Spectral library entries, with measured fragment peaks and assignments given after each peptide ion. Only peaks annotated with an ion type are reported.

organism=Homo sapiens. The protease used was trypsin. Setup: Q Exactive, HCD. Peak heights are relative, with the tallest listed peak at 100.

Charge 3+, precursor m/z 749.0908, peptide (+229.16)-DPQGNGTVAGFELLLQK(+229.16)
1) 120.081  60.4 F immonium
2) 177.102  18.1 internal GF-CO
3) 205.097  13.3 internal GF
4) 215.139  6.8 internal EL-CO
5) 230.170  63.5 tag ion
6) 243.134  8.4 internal EL
7) 276.134  6.6 internal AGF
8) 277.118  21.6 internal FE
9) 334.140  12.5 internal GFE
10) 345.197  37.7 b1
11) 376.276  100.0 y1
12) 405.177  11.6 internal AGFE
13) 486.325  10.3 y2-H2O
14) 487.307  20.6 y2-NH3
15) 504.334  93.2 y2
16) 570.308  24.1 b3
17) 617.419  70.6 y3
18) 627.331  10.8 b4
19) 730.503  34.0 y4
20) 741.372  13.4 b5
21) 798.394  12.0 b6
22) 843.588  12.9 y5
23) 871.448  7.5 a7
24) 881.431  30.1 b7-H2O
25) 899.441  36.0 b7
26) 970.514  7.0 a8
27) 972.631  6.7 y6
28) 980.499  6.4 b8-H2O
29) 998.511  30.8 b8
30) 1069.547  21.5 b9
31) 1126.569  35.9 b10
32) 1176.722  5.5 y8
33) 1402.679  11.7 b12
Assignment confidence: high, 99%

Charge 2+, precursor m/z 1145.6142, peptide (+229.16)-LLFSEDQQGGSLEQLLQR
1) 175.119  24.4 y1
2) 230.170  98.2 tag ion
3) 242.150  5.9 internal QL
4) 244.093  2.4 internal DQ
5) 258.109  2.6 internal EQ
6) 286.151  6.4 y2-NH3
7) 303.178  6.8 y2
8) 315.260  46.1 a1
9) 343.255  100.0 b1
10) 371.192  5.2 internal LEQ
11) 416.262  9.0 y3
12) 428.343  14.2 a2
13) 456.339  65.5 b2
14) 529.346  6.3 y4
15) 575.411  12.2 a3
16) 603.407  30.9 b3
17) 657.404  21.0 y5
18) 662.445  5.9 a4
19) 690.440  16.7 b4
20) 786.447  7.0 y6
21) 791.485  5.4 a5
22) 819.484  15.5 b5
23) 934.508  43.1 b6
24) 986.566  6.5 y8
25) 1043.585  7.2 y9
26) 1062.568  13.2 b7
27) 1100.607  20.7 y10
28) 1137.106  15.6 precursor-NH3 2+
29) 1190.625  10.8 b8
30) 1228.668  5.1 y11
31) 1304.670  5.9 b10
32) 1338.713  7.7 y12-H2O
33) 1339.702  15.2 y12-NH3
34) 1356.724  35.5 y12
35) 1471.751  14.0 y13
36) 1600.792  6.1 y14
37) 1633.817  2.4 b13
38) 1634.816  2.9 b13 M+1
39) 1670.792  2.9 y15-NH3
40) 1687.825  18.0 y15
41) 1834.887  16.6 y16
42) 1835.896  20.4 y16 M+1
43) 1947.966  9.6 y17
44) 1948.974  16.8 y17 M+1
Assignment confidence: high, 99%

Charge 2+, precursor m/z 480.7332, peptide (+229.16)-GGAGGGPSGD
1) 134.045  13.6 y1
2) 155.081  1.6 internal GP
3) 157.097  10.3 internal PS-CO
4) 167.081  9.9 internal PS-H2O
5) 173.056  2.4 y2-H2O
6) 185.092  7.3 internal PS
7) 191.066  8.1 y2
8) 224.103  7.4 internal GPS-H2O
9) 230.170  26.8 tag ion
10) 242.113  2.9 internal GPS
11) 316.218  1.8 a2
12) 344.214  13.2 b2
13) 375.151  3.0 y4
14) 387.256  8.7 a3
15) 415.250  13.7 b3
16) 472.272  25.1 b4
17) 501.299  9.3 a5
18) 529.294  44.9 b5
19) 558.320  22.2 a6
20) 586.315  100.0 b6
Assignment confidence: high, 99%